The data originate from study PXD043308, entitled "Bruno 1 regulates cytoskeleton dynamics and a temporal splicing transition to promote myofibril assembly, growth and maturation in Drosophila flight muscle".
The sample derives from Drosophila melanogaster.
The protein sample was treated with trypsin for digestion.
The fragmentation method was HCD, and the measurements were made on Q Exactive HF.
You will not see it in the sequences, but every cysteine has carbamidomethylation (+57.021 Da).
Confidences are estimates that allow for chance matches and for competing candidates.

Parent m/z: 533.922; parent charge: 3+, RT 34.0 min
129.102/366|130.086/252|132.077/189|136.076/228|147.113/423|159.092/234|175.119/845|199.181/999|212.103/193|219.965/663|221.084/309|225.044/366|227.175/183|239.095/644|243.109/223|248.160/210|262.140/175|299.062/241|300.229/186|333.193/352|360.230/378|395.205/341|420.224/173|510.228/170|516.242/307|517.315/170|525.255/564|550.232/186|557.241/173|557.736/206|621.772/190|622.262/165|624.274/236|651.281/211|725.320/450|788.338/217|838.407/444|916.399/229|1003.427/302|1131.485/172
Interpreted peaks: 175.119 is y1 | 199.181 is a2 | 227.175 is b2 | 550.232 is y4 | 557.241 is y10-H2O 2+ | 557.736 is y10-NH3 2+ | 621.772 is y11-NH3 2+ | 651.281 is y5 | 788.338 is y6 | 916.399 is y8 | 1003.427 is y9 | 1131.485 is y10
Call: LINQQSGAHTEMDR
Match probability: 99%
Elemental formula: C64H106N22O24S
Theoretical neutral mass: 1598.7471 Da
Share of listed intensity explained: 31%
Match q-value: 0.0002
Protein: EG:EG0003.2 protein (Fbgn0014870;psi protein) (Psi, O96828)
Residues: 460-473
Observed mass: 1598.744 Da